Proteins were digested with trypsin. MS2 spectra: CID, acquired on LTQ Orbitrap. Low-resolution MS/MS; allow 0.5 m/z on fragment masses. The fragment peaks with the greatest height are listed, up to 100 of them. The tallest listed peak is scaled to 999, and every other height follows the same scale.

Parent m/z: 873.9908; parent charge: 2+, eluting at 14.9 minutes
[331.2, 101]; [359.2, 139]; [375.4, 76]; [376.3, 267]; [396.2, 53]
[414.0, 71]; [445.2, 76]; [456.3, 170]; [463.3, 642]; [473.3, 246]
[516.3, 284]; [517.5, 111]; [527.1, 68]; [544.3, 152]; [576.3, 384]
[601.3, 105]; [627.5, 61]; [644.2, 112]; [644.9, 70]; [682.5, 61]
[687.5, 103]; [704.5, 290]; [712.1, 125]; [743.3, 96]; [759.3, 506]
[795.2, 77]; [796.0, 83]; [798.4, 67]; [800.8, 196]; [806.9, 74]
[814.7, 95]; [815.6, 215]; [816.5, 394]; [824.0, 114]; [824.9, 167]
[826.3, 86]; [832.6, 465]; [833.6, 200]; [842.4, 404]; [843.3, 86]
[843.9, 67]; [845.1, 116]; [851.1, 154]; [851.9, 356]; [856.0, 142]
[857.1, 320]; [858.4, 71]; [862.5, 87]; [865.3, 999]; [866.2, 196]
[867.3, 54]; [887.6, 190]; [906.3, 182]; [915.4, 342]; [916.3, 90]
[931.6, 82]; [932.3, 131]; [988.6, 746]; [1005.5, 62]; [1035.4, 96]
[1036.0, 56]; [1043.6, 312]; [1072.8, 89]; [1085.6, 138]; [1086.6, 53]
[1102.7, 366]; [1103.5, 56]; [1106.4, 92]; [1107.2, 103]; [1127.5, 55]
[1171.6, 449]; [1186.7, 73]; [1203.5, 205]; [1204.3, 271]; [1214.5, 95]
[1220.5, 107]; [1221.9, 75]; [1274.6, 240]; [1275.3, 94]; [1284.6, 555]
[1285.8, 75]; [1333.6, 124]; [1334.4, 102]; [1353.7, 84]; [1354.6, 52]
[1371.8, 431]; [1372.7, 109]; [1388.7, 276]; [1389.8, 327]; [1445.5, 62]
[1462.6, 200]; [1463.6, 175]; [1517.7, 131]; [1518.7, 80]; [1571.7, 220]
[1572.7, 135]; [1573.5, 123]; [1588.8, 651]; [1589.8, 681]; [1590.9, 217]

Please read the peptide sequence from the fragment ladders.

The neutral mass is 1745.967 Da for the 2+ precursor at m/z 873.9908.

Here is the y series, read from the C-terminus and starting from water plus a proton (19.018):
y1 376.3: +357.3 = K(+229.16)
y2 463.3: +87.0 = S
y3 576.3: +113.0 = L/I
y4 704.5: +128.2 = Q
y5 832.6: +128.1 = Q
y6 931.6: +99.0 = V
y7 988.6: +57.0 = G
y8 1102.7: +114.1 = N
y10 1274.6: +171.9 = a gap that could be A + T, or D + G
y11 1388.7: +114.1 = N
From: last y ion; to: whole peptide (MH+); difference: 358.3 = E with the terminal +229.16

Series: b; read from: N-terminus; start: a proton (1.007):
b1 359.2: +358.2 = E with the terminal +229.16
b2 473.3: +114.1 = N
b3 544.3: +71.0 = A
b5 759.3: +215.0 = a gap that could be N + T, or Q + S
b6 816.5: +57.2 = G
b7 915.4: +98.9 = V
b8 1043.6: +128.2 = Q
b9 1171.6: +128.0 = Q
b10 1284.6: +113.0 = L/I
b11 1371.8: +87.2 = S
End of the b ladder to MH+ - H2O: 357.2 = K(+229.16)

Across the two ladders, b 544.3 to the complement of y 1102.7: 101.0 = T

The assignment is [TMT6plex]-ENATNGVQQLSK[TMT6plex], and calculation gives its mass as 1745.968 Da. Telling L from I takes more than these masses.

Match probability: 99%
Labelled peaks: 376.3 [y1], 463.3 [y2], 576.3 [y3], 704.5 [y4], 832.6 [y5], 931.6 [y6], 988.6 [y7], 1102.7 [y8], 1274.6 [y10], 1388.7 [y11], 359.2 [b1], 473.3 [b2], 544.3 [b3], 759.3 [b5], 816.5 [b6], 915.4 [b7], 1043.6 [b8], 1171.6 [b9], 1284.6 [b10], 1371.8 [b11], 687.5 [y4-NH3], 1085.6 [y8-NH3], 1186.7 [y9-NH3], 456.3 [b2-NH3], 527.1 [b3-NH3], 627.5 [b4-H2O], 798.4 [b6-H2O], 1353.7 [b11-H2O], 331.2 [a1], 516.3 [a3], 865.3 [precursor-H2O^2], 833.6 [y5+i], 916.3 [b7+i], 1086.6 [y8-NH3+i], 1103.5 [y8+i], 1285.8 [b10+i], 1372.7 [b11+i]